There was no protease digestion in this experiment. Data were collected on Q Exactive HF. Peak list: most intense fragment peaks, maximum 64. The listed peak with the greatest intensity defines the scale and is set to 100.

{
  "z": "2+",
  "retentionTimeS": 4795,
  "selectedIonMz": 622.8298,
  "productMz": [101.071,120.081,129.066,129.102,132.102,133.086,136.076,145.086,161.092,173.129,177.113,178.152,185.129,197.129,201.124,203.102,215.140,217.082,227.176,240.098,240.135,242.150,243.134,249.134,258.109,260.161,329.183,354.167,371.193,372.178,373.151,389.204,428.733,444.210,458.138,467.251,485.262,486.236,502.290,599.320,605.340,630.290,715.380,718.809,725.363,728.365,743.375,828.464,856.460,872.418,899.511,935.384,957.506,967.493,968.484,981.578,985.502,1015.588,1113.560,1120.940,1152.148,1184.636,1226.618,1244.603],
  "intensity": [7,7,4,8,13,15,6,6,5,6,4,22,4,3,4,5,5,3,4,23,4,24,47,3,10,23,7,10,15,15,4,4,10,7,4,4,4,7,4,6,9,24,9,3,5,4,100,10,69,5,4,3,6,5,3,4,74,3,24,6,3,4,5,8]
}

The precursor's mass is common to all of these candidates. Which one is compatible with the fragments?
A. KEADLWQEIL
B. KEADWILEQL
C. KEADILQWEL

(B)
Count the b and y ions that match: 6 for A, 12 for B and 4 for C.

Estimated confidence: high, 99%
Assigned peaks: Imm-Q (101.071), y1 (132.102), internal IL (227.176), internal EQ-H2O (240.098), b2-H2O (240.135), y2-H2O (242.150), y2-NH3 (243.134), internal EQ (258.109), y2 (260.161), b3 (329.183), y3-H2O (371.193), y3-NH3 (372.178), internal ADW (373.151), y3 (389.204), b7++ (428.733), b4 (444.210), y4-NH3 (485.262), internal ADWI (486.236), y4 (502.290), b5 (630.290), a6 (715.380), b6-H2O (725.363), b6 (743.375), a7 (828.464), b7 (856.460), a8 (957.506), b8-H2O (967.493), b8-NH3 (968.484), b8 (985.502), b9 (1113.560)